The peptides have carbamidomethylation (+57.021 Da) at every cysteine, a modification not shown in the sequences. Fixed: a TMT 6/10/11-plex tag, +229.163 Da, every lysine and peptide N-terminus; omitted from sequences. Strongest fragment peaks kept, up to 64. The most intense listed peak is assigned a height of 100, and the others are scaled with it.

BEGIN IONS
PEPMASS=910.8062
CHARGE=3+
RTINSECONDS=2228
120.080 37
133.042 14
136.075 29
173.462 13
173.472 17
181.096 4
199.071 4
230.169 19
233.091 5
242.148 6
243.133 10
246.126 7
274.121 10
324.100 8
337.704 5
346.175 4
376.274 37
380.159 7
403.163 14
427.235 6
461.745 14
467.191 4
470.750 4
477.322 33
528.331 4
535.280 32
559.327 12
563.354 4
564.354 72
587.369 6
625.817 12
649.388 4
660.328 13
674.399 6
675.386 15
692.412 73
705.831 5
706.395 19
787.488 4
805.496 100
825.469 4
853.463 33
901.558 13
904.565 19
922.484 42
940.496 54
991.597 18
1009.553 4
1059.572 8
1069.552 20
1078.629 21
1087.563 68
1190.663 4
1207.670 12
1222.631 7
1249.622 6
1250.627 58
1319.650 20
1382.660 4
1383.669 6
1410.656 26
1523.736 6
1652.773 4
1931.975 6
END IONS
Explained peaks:
120.080 imm(F)
133.042 imm(C(cam))
136.075 imm(Y)
230.169 intact tag
242.148 int IQ
243.133 int LE
246.126 int CL-CO
274.121 int CL
324.100 int YC
337.704 y4-H2O++
376.274 y1
403.163 int CLE
477.322 y2
559.327 b3
564.354 y3
674.399 y4-H2O
675.386 y4-NH3
692.412 y4
706.395 b4
787.488 y5-H2O
805.496 y5
825.469 a5
853.463 b5
904.565 y6
922.484 b6-H2O
940.496 b6
991.597 y7
1059.572 a7
1069.552 b7-H2O
1078.629 y8
1087.563 b7
1207.670 y9
1222.631 a8
1250.627 b8
1382.660 a9
1383.669 a9 M+1
1410.656 b9
1523.736 b10
1652.773 b11
Rank 1: ITDFFSFYCLESSVIQSTK
Confidence: 0.99
Calculated mass: 2729.4028 Da; Precursor error: -2.2 ppm; Explained intensity: 81%; Backbone bonds with an ion: 16 of 18; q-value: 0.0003; Source protein: Glycylpeptide N-tetradecanoyltransferase (CTHT_0018070, G0S2Q3); Position in protein: 451-469; Species: Chaetomium thermophilum; Neutral mass: 2729.397 Da

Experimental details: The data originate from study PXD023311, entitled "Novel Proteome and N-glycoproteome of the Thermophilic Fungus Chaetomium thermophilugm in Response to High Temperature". The sample material stems from Thermochaetoides thermophila. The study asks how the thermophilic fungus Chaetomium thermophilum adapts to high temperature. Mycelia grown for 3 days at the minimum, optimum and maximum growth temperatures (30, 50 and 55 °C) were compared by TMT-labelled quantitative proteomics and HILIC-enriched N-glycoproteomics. Conditions of this sample: strain: CGMCC 3.17990; material: mycelium; medium: CCM medium; time: 3 days growth; temperature: 30, 50 and 55 °C mixed in one TMT set; fraction: 1. Digestion protease: trypsin. Fragmentation by HCD; spectra measured on Q Exactive Plus.